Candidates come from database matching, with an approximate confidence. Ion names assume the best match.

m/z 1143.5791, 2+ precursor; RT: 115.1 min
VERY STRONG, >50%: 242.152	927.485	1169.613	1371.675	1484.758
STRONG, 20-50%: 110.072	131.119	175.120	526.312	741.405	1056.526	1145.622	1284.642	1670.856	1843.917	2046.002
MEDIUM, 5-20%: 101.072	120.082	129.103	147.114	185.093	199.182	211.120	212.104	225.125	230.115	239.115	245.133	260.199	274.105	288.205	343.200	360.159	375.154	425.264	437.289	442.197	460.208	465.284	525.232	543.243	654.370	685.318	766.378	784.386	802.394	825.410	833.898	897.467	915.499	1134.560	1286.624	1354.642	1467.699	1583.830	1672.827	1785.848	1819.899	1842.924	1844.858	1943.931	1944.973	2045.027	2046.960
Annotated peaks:
- y1, 175.120
- y2, 288.205
- y3, 425.264
- y4, 526.312
- y5, 654.370
- y6, 741.405
- y7, 927.485
- y8, 1056.526
- y9, 1169.613
- y10, 1284.642
- y11, 1371.675
- y12, 1484.758
- y13, 1583.830
- y14, 1670.856
- y16, 1842.924
- b2, 242.152
- b3, 343.200
- b8, 802.394
- y11-NH3, 1354.642
- b2-NH3, 225.125
- b7-H2O, 685.318
- b8-H2O, 784.386
- b9-H2O, 897.467
- b17-NH3, 1844.858
- internal TH-CO, 211.120
- internal QT-H2O, 212.104
- internal QT, 230.115
- internal TH, 239.115
- internal TGD, 274.105
- internal TTGD, 375.154
- Imm-Q, 101.072
- Imm-H, 110.072
- y16 iso1, 1843.917
Peptide matches:
  IQTTGDSVISDLEWSQTHLR (confident, 99%)
Modified residues: none
Chemical formula: C98H156N28O35
Theoretical neutral mass: 2285.1288 Da
Error: +6.5 ppm
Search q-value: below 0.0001
Source protein: Tricalbin (TCB1, A0A1D8PEY6)
Taxon: Candida albicans
Order not fixed by the main ion series: I1-Q2, G5-D6

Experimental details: Sample: Candida albicans. Experimental condition: material: isolated mitochondria; extract: FASP trypsin digest. Digestion was done with trypsin. Setup: LTQ Orbitrap Elite, HCD.